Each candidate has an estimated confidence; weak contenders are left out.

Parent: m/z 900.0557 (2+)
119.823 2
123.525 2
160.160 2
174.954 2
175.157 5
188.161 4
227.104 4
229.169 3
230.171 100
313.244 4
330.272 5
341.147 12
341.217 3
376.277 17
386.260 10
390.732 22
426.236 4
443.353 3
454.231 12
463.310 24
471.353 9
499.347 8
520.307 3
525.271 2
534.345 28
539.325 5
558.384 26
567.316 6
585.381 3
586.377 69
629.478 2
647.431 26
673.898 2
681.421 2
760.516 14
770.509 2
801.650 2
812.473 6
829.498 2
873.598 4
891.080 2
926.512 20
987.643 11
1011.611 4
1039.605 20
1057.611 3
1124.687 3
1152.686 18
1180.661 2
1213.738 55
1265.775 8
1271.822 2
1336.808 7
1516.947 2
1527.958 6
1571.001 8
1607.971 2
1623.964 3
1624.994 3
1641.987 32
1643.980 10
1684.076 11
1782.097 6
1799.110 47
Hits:
  DLK[TMT6plex]PENLLLASK[TMT6plex]	near certain
Modifications: a TMT 6/10/11-plex tag on K3 and a TMT 6/10/11-plex tag on K12 | Elemental formula: C76[13C]8H145N17[15N]2O23 | Calculated mass: 1798.0970 Da | Precursor mass error: -0.1 ppm | Matched intensity: 77% | Cleavages seen: 10 of 11 | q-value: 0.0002 | Observed mass: 1798.097 Da | Order not fixed by the main ion series: P4-E5
Assigned peaks: 376.277 [y1]; 463.310 [y2]; 534.345 [y3]; 647.431 [y4]; 760.516 [y5]; 873.598 [y6]; 987.643 [y7]; 1213.738 [y9]; 1571.001 [y10]; 1684.076 [y11]; 586.377 [b3]; 812.473 [b5]; 926.512 [b6]; 1039.605 [b7]; 520.307 [b7++]; 1152.686 [b8]; 1265.775 [b9]; 1336.808 [b10]; 558.384 [a3]; 1011.611 [a7]; 1124.687 [a8]; 1799.110 [prec]; 227.104 [int PE]; 341.147 [int PEN]; 341.217 [int NLL]; 443.353 [int LK[TMT6plex]-CO]; 454.231 [int PENL]; 471.353 [int LK[TMT6plex]]; 567.316 [int PENLL]; 230.171 [whole tag]

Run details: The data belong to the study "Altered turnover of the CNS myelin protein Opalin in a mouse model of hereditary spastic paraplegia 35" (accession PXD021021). The sample material stems from Mus musculus. Sample details: material: brain myelin; mixed conditions: wild type and FA2H knockout at 6, 13 and 17 months. Digestion: trypsin. MS/MS acquired on LTQ Orbitrap Velos. These are deconvoluted peaks, so an ion of higher charge, the precursor included, can appear at its 1+ m/z.